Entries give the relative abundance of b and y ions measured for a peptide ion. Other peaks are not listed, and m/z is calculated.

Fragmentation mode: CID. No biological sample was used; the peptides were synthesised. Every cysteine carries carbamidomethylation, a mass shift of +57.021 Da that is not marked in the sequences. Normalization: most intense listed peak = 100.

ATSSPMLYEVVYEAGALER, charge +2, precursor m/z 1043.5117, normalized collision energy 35
mz=304.162 int=2 y2
mz=347.156 int=1 b4
mz=417.246 int=8 y3
mz=444.209 int=1 b5
mz=488.283 int=12 y4
mz=504.261 int=1 y9++
mz=545.304 int=39 y5
mz=575.249 int=2 b6
mz=616.341 int=40 y6
mz=618.317 int=1 y11++
mz=688.333 int=5 b7
mz=699.849 int=1 y12++
mz=745.384 int=47 y7
mz=756.391 int=1 y13++
mz=851.397 int=8 b8
mz=870.437 int=49 y15++
mz=908.447 int=100 y8
mz=913.953 int=5 y16++
mz=980.439 int=6 b9
mz=1007.516 int=67 y9
mz=1079.508 int=11 b10
mz=1106.584 int=39 y10
mz=1178.576 int=18 b11
mz=1235.627 int=51 y11
mz=1341.640 int=11 b12
mz=1398.690 int=60 y12
mz=1470.682 int=9 b13
mz=1511.774 int=14 y13
mz=1541.719 int=10 b14
mz=1598.741 int=6 b15
mz=1642.815 int=3 y14
mz=1669.778 int=6 b16
mz=1739.867 int=18 y15
mz=1782.862 int=3 b17
mz=1826.899 int=1 y16
mz=1911.904 int=3 b18
mz=1913.931 int=1 y17

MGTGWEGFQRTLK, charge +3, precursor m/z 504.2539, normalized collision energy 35
mz=147.113 int=1 y1
mz=181.126 int=1 y3++
mz=189.069 int=5 b2
mz=259.176 int=1 y4++
mz=260.197 int=1 y2
mz=290.117 int=3 b3
mz=323.206 int=1 y5++
mz=347.138 int=1 b4
mz=361.245 int=1 y3
mz=396.740 int=1 y6++
mz=489.772 int=11 y8++
mz=517.346 int=1 y4
mz=533.218 int=1 b5
mz=582.812 int=9 y9++
mz=611.322 int=44 y10++
mz=626.282 int=1 b11++
mz=645.404 int=2 y5
mz=661.846 int=48 y11++
mz=662.260 int=48 b6
mz=690.357 int=100 y12++
mz=719.282 int=1 b7
mz=792.473 int=1 y6
mz=849.494 int=1 y7
mz=866.350 int=1 b8
mz=978.537 int=1 y8
mz=1150.510 int=1 b10
mz=1164.616 int=1 y9
mz=1251.557 int=1 b11

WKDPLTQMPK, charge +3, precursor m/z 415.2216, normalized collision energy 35
mz=122.586 int=1 y2++
mz=147.113 int=4 y1
mz=158.094 int=4 b2++
mz=188.107 int=1 y3++
mz=244.166 int=11 y2
mz=252.136 int=3 y4++
mz=264.134 int=1 b4++
mz=302.660 int=29 y5++
mz=315.182 int=7 b2
mz=320.676 int=20 b5++
mz=359.202 int=4 y6++
mz=371.200 int=23 b6++
mz=375.206 int=14 y3
mz=407.728 int=5 y7++
mz=430.208 int=31 b3
mz=435.229 int=4 b7++
mz=465.242 int=6 y8++
mz=500.750 int=8 b8++
mz=503.265 int=31 y4
mz=527.261 int=13 b4
mz=529.289 int=22 y9++
mz=549.276 int=8 b9++
mz=604.312 int=100 y5
mz=640.345 int=10 b5
mz=717.396 int=1 y6
mz=741.393 int=2 b6
mz=814.449 int=1 y7
mz=869.452 int=1 b7
mz=929.476 int=1 y8
mz=1000.492 int=1 b8

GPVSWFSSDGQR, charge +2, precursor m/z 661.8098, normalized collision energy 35
mz=254.150 int=8 b3
mz=303.178 int=2 y2
mz=325.149 int=1 y6++
mz=341.182 int=7 b4
mz=360.199 int=16 y3
mz=475.226 int=10 y4
mz=491.723 int=3 y8++
mz=527.261 int=17 b5
mz=535.239 int=1 y9++
mz=562.258 int=24 y5
mz=584.773 int=3 y10++
mz=633.299 int=4 y11++
mz=649.290 int=66 y6
mz=674.330 int=8 b6
mz=761.362 int=7 b7
mz=796.358 int=100 y7
mz=848.394 int=3 b8
mz=963.421 int=11 b9
mz=982.438 int=40 y8
mz=1020.442 int=1 b10
mz=1069.470 int=57 y9
mz=1148.501 int=3 b11
mz=1168.538 int=4 y10

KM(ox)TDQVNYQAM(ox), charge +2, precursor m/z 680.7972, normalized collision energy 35
mz=237.090 int=8 y2
mz=276.138 int=3 b2
mz=360.173 int=2 b6++
mz=365.149 int=3 y3
mz=377.185 int=5 b3
mz=417.195 int=1 b7++
mz=492.212 int=4 b4
mz=498.726 int=4 b8++
mz=528.212 int=8 y4
mz=562.756 int=9 b9++
mz=598.274 int=22 b10++
mz=620.271 int=13 b5
mz=642.255 int=29 y5
mz=719.339 int=14 b6
mz=741.324 int=6 y6
mz=833.382 int=14 b7
mz=869.382 int=100 y7
mz=984.409 int=2 y8
mz=996.445 int=10 b8
mz=1085.457 int=2 y9
mz=1124.504 int=29 b9
mz=1195.541 int=27 b10
mz=1232.492 int=1 y10

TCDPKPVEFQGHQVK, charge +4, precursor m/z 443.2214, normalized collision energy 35
mz=147.113 int=1 y1
mz=171.104 int=1 y4+++
mz=187.624 int=1 y3++
mz=190.112 int=1 y5+++
mz=232.798 int=1 y6+++
mz=246.181 int=1 y2
mz=256.153 int=1 y4++
mz=262.086 int=3 b2
mz=284.664 int=1 y5++
mz=301.634 int=3 b5++
mz=324.835 int=1 y8+++
mz=348.693 int=2 y6++
mz=350.160 int=1 b6++
mz=357.858 int=1 y9+++
mz=374.240 int=1 y3
mz=377.113 int=100 b3
mz=399.694 int=1 b7++
mz=422.227 int=3 y7++
mz=474.165 int=1 b4
mz=486.749 int=1 y8++
mz=508.902 int=1 b13+++
mz=511.299 int=1 y4
mz=536.283 int=1 y9++
mz=537.750 int=1 b9++
mz=541.924 int=1 b14+++
mz=556.944 int=2 y14+++
mz=568.320 int=4 y5
mz=584.809 int=29 y10++
mz=602.260 int=1 b5
mz=630.290 int=1 b11++
mz=648.857 int=1 y11++
mz=696.379 int=1 y6
mz=697.383 int=1 y12++
mz=698.819 int=1 b12++
mz=699.313 int=1 b6
mz=754.896 int=1 y13++
mz=798.381 int=1 b7
mz=812.383 int=1 b14++
mz=843.447 int=1 y7
mz=927.424 int=1 b8
mz=972.490 int=1 y8
mz=1071.558 int=1 y9

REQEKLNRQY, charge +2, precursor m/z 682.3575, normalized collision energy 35
mz=286.151 int=10 b2
mz=310.140 int=2 y2
mz=336.177 int=1 b5++
mz=347.188 int=1 y5++
mz=414.210 int=7 b3
mz=466.241 int=11 y3
mz=475.756 int=1 y7++
mz=527.791 int=100 b8++
mz=539.786 int=2 y8++
mz=543.252 int=57 b4
mz=580.284 int=10 y4
mz=591.821 int=77 b9++
mz=604.307 int=7 y9++
mz=671.347 int=10 b5
mz=693.368 int=7 y5
mz=784.431 int=6 b6
mz=821.463 int=48 y6
mz=898.474 int=9 b7
mz=950.505 int=6 y7
mz=1054.575 int=2 b8
mz=1078.564 int=13 y8
mz=1182.634 int=1 b9
mz=1207.607 int=10 y9

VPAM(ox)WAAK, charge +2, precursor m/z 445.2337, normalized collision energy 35
mz=147.113 int=1 y1
mz=197.128 int=2 b2
mz=218.150 int=1 y2
mz=268.166 int=1 b3
mz=289.187 int=1 y3
mz=311.655 int=1 y5++
mz=347.173 int=1 y6++
mz=395.699 int=100 y7++
mz=415.201 int=1 b4
mz=475.266 int=1 y4
mz=601.280 int=1 b5
mz=622.302 int=1 y5
mz=672.317 int=1 b6
mz=693.339 int=13 y6
mz=743.354 int=3 b7
mz=790.392 int=9 y7

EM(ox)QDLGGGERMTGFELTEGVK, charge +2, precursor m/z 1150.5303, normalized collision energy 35
mz=520.171 int=10 b4
mz=533.293 int=55 y5
mz=540.782 int=5 y10++
mz=545.235 int=19 b10++
mz=606.302 int=6 y11++
mz=633.255 int=20 b5
mz=646.377 int=67 y6
mz=661.279 int=16 b12++
mz=684.353 int=7 y12++
mz=690.276 int=19 b6
mz=747.298 int=11 b7
mz=763.324 int=25 b14++
mz=775.420 int=49 y7
mz=804.319 int=10 b8
mz=805.896 int=16 y15++
mz=827.845 int=27 b15++
mz=884.387 int=41 b16++
mz=890.949 int=67 y17++
mz=922.488 int=35 y8
mz=933.362 int=24 b9
mz=934.911 int=42 b17++
mz=948.462 int=5 y18++
mz=979.509 int=27 y9
mz=999.433 int=30 b18++
mz=1012.491 int=75 y19++
mz=1027.943 int=72 b19++
mz=1077.478 int=100 b20++
mz=1080.557 int=76 y10
mz=1089.463 int=96 b10
mz=1211.598 int=16 y11
mz=1321.551 int=34 b12
mz=1367.699 int=13 y12
mz=1378.573 int=20 b13
mz=1496.741 int=7 y13
mz=1525.641 int=37 b14
mz=1553.763 int=17 y14
mz=1610.784 int=11 y15
mz=1654.684 int=58 b15
mz=1667.806 int=19 y16
mz=1767.768 int=31 b16

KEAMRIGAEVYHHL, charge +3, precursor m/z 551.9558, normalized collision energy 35
mz=258.145 int=3 b2
mz=269.161 int=10 y2
mz=285.145 int=1 y4++
mz=329.182 int=1 b3
mz=334.679 int=1 y5++
mz=365.207 int=1 b6++
mz=399.201 int=1 y6++
mz=406.220 int=2 y3
mz=429.237 int=2 b8++
mz=434.719 int=1 y7++
mz=460.222 int=1 b4
mz=463.230 int=2 y8++
mz=493.758 int=9 b9++
mz=519.772 int=6 y9++
mz=543.292 int=43 b10++
mz=569.283 int=1 y4
mz=597.823 int=1 y10++
mz=616.324 int=2 b5
mz=663.343 int=3 y11++
mz=668.352 int=5 y5
mz=693.353 int=39 b12++
mz=698.861 int=35 y12++
mz=729.408 int=1 b6
mz=763.383 int=100 y13++
mz=786.429 int=1 b7
mz=797.394 int=1 y6
mz=857.466 int=1 b8
mz=868.431 int=1 y7
mz=925.453 int=1 y8
mz=986.509 int=1 b9
mz=1038.537 int=1 y9
mz=1085.577 int=1 b10
mz=1248.641 int=1 b11

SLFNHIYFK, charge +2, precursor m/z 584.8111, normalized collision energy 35
mz=201.123 int=8 b2
mz=294.181 int=16 y2
mz=300.150 int=1 b5++
mz=348.192 int=3 b3
mz=354.197 int=3 y5++
mz=411.219 int=5 y6++
mz=438.224 int=1 b7++
mz=457.245 int=32 y3
mz=462.235 int=2 b4
mz=484.753 int=100 y7++
mz=541.295 int=17 y8++
mz=570.329 int=19 y4
mz=599.294 int=10 b5
mz=707.388 int=24 y5
mz=712.378 int=24 b6
mz=821.430 int=33 y6
mz=875.441 int=20 b7
mz=968.499 int=49 y7
mz=1022.509 int=18 b8
mz=1081.583 int=1 y8

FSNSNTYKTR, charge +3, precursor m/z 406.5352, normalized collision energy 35
mz=175.119 int=2 y1
mz=235.108 int=17 b2
mz=276.167 int=2 y2
mz=284.166 int=1 y4++
mz=334.690 int=1 y5++
mz=349.151 int=1 b3
mz=391.711 int=21 y6++
mz=404.262 int=1 y3
mz=435.227 int=17 y7++
mz=436.183 int=2 b4
mz=492.249 int=100 y8++
mz=522.243 int=1 b9++
mz=535.765 int=84 y9++
mz=550.226 int=1 b5
mz=567.325 int=1 y4
mz=651.273 int=1 b6
mz=668.373 int=1 y5
mz=782.416 int=1 y6
mz=869.448 int=1 y7
mz=942.432 int=1 b8

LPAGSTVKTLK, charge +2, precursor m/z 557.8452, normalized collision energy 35
mz=211.144 int=4 b2
mz=260.197 int=1 y2
mz=282.181 int=3 b3
mz=339.203 int=1 b4
mz=345.231 int=1 y6++
mz=361.245 int=3 y3
mz=388.747 int=1 y7++
mz=417.258 int=1 y8++
mz=426.235 int=1 b5
mz=428.250 int=1 b9++
mz=452.777 int=10 y9++
mz=484.792 int=2 b10++
mz=489.340 int=2 y4
mz=501.303 int=100 y10++
mz=527.282 int=2 b6
mz=588.408 int=2 y5
mz=626.351 int=2 b7
mz=689.456 int=3 y6
mz=754.446 int=3 b8
mz=776.488 int=3 y7
mz=833.509 int=11 y8
mz=855.493 int=3 b9
mz=904.546 int=21 y9
mz=968.578 int=11 b10
mz=1001.599 int=3 y10